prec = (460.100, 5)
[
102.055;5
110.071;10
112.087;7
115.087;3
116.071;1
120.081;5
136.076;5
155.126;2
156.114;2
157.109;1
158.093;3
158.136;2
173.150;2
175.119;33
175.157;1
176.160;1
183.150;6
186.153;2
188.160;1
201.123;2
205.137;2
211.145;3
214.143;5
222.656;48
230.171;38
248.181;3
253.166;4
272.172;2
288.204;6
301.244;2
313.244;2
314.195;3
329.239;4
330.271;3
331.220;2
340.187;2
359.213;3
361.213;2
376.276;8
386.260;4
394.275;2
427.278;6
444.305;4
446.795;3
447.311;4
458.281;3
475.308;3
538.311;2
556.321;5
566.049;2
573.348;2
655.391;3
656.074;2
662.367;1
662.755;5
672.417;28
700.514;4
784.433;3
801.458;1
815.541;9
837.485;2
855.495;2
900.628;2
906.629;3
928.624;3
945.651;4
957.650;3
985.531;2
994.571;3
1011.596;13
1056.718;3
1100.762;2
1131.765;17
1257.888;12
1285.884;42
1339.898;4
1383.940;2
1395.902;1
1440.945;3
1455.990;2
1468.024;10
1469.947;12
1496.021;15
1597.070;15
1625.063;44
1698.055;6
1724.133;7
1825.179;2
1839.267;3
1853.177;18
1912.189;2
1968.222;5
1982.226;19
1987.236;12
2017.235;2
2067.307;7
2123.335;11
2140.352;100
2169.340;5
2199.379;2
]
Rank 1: [+229.1629]-VEK[+229.1629]LK[+229.1629]PLEVELRR
Probability correct: 99%
Formula: C96[13C]12H189N24[15N]3O26 | Monoisotopic mass: 2295.4611 Da | Share of listed intensity explained: 55% | Bond coverage: 11 of 12 | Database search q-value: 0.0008 | Protein match: Transmembrane emp24 domain-containing protein 10 (TMED10, P49755) | Residues: 141-153 | Taxon: Homo sapiens | Precursor neutral mass: 2295.464 Da | Residues whose order the peaks leave open: P6-L7
Interpreted peaks: 222.656 -> y3++, 1625.063 -> b8, 1285.884 -> b5, 230.171 -> cleaved tag, 175.119 -> y1, 672.417 -> y5, 1853.177 -> b10, 1597.070 -> a8, 1496.021 -> b7, 1011.596 -> y8, 1257.888 -> a5, 1468.024 -> a7, 815.541 -> b3, 1724.133 -> b9, 112.087 -> immonium R-NH3, 427.278 -> y3-NH3, 183.150 -> PL-CO internal, 214.143 -> y3-NH3++, 556.321 -> y4-NH3, 102.055 -> immonium E, 444.305 -> y3, 329.239 -> b1, 957.650 -> EK[+229.1629]LK[+229.1629] internal, 458.281 -> b2, 994.571 -> y8-NH3, 314.195 -> y2-NH3, 655.391 -> y5-NH3, 928.624 -> b4, 211.145 -> PL internal, 158.093 -> y1-NH3, 784.433 -> y6-NH3, 1825.179 -> a10, 301.244 -> a1, 573.348 -> y4, 340.187 -> PLE internal, 900.628 -> a4, 331.220 -> y2, 801.458 -> y6, 157.109 -> y1-H2O

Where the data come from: Organism: Homo sapiens. The sample: strain: iPSC line with NKX2-1 GFP and SFTPC tdTomato reporters; material: iPSC-derived alveolar epithelial type 2 cells; genotype: doxycycline-inducible KRAS G12D in AAVS1; extract: whole proteome; tmt mix: doxycycline vs vehicle. Proteolysis was carried out with trypsin. Tandem mass spectra were obtained on Q Exactive HF-X. Where isotope peaks gave a fragment's charge, it was converted to its singly charged m/z.